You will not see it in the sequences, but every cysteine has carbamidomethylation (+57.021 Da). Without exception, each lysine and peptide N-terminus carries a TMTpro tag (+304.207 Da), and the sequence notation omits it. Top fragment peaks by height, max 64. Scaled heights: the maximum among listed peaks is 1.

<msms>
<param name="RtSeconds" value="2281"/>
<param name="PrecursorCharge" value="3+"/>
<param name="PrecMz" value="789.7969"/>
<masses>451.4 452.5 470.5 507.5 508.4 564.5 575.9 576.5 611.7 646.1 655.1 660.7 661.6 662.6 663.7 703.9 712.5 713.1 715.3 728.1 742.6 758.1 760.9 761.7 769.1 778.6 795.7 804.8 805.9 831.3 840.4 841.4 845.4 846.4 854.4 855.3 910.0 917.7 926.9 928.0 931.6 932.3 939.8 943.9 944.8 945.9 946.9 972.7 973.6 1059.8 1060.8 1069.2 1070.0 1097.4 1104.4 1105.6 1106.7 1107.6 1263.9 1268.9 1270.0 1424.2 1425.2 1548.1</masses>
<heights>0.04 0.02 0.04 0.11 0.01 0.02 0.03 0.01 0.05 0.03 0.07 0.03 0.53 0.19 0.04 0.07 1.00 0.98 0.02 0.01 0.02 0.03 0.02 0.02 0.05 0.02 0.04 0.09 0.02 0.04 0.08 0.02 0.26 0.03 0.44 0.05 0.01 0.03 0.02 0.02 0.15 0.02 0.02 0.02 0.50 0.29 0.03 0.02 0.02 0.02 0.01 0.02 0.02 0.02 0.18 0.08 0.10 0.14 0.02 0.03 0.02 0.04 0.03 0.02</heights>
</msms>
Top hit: SDKPNASDPSVPLK
Chance of being right: 0.99
Calculated monoisotopic mass: 2366.3627 Da
Cleavages seen: 8 of 13
Species: Homo sapiens
Measured neutral mass: 2366.369 Da
Order not shown by the fragments: S1-D2, P4-A6, P9-S10, P12-L13
Fragment ions:
451.4  y1
661.6  y3
944.8  y6
931.6  y12^2+
507.5  b2
470.5  b3^2+
611.7  b6^2+
655.1  b7^2+
712.5  b8^2+
804.8  b10^2+
854.4  b11^2+
742.6  y4-H2O
646.1  b7-H2O^2+
795.7  b10-H2O^2+
845.4  b11-H2O^2+
508.4  b2 isotope
662.6  y3 isotope
945.9  y6 isotope

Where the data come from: The sample under study is from Homo sapiens. Sample details: strain: Ramos; material: cells. Digest: trypsin. The data were collected using CID fragmentation. Fragment m/z values are accurate only to about 0.5.